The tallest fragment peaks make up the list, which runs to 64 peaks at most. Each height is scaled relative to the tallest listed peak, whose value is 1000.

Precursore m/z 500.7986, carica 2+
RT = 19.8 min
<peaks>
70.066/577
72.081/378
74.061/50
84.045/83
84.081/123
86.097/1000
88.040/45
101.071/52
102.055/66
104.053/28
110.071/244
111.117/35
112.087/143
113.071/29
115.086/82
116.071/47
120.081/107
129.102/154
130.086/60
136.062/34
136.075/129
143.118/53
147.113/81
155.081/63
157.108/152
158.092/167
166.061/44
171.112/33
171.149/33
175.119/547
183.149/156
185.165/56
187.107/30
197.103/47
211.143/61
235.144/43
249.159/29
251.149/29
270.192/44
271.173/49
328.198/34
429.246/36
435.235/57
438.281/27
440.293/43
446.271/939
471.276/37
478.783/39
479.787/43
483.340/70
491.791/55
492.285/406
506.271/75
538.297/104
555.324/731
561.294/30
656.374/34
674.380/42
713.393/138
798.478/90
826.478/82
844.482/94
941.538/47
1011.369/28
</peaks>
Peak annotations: y1 +R = 175.119, y4 +TGL = 446.271, y5 +D = 561.294, y6 +L = 674.380, y8 +GI = 844.482, b4 = 440.293, b5 +D = 555.324, b6 +T = 656.374, b7 +G = 713.393, b8 +L = 826.478, y1-H2O = 157.108, y1-NH3 = 158.092, y2-H2O = 270.192, y2-NH3 = 271.173, y3-NH3 = 328.198, y4-NH3 = 429.246, b2-NH3 = 197.103, b5-NH3 = 538.297, a8 = 798.478, precursor-H2O(2+) = 491.791, precursor-NH3(2+) = 492.285, int GI-CO = 143.118, int GI = 171.112, Imm-T = 74.061, Imm-L/I = 86.097, Imm-D = 88.040, Imm-R-NH3 = 112.087
Interpretation: RGILDTGLR (99%)
Modified residues: none | Chemical formula: C42H77N15O13 | Error: +0.1 ppm | Matched intensity: 61% | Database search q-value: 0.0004 | Taxon: Caulobacter vibrioides | Observed mass: 999.583 Da

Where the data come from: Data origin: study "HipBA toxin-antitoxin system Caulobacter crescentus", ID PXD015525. Source species: Caulobacter vibrioides NA1000. Recorded for this sample: strain: NA1000; material: cells; genotype: wild type; time: exponential phase; medium: PYE; extract: SCX fraction, IMAC phosphopeptide enrichment. Proteins were digested with trypsin. Acquired on Q Exactive with HCD.